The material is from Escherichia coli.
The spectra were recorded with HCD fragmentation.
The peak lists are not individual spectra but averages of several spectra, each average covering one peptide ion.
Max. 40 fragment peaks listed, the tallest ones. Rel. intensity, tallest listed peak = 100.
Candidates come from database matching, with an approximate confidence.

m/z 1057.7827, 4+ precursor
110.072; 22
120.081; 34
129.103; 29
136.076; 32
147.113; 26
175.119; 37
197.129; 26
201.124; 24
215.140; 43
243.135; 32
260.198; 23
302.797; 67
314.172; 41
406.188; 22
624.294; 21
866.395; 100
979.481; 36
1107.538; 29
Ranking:
  EIAITFATAGASVVVSDINADAANHVVNEIQQLGGQAFAC(cam)R [0.60]
  other [0.40]
Labelled peaks:
ion	m/z
imm. H	110.072
imm. F	120.081
y1	175.119
a2	215.140
b2	243.135
b3	314.172
y3	406.188
y5	624.294
y8	866.395
y9	979.481
y10	1107.538